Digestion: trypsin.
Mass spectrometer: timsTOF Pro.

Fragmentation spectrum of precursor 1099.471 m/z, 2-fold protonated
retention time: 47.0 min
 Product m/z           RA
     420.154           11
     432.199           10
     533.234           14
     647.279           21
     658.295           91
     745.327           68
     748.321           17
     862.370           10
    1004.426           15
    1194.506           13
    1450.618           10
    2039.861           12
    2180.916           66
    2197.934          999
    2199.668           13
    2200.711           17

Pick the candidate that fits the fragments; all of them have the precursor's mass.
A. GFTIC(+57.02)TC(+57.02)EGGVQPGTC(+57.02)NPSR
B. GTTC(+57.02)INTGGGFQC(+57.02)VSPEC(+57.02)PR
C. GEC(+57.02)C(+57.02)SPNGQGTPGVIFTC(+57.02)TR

B, peptide GTTC(+57.02)INTGGGFQC(+57.02)VSPEC(+57.02)PR. Ion matches (b and y): 0 for A, 12 for B and 0 for C.

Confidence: 99%
Explained peaks:
432.199 → y3
658.295 → y5
745.327 → y6
1004.426 → y8
1450.618 → y13
2039.861 → y18
420.154 → b4
533.234 → b5
647.279 → b6
748.321 → b7
862.370 → b9
1194.506 → b12
2197.934 → precursor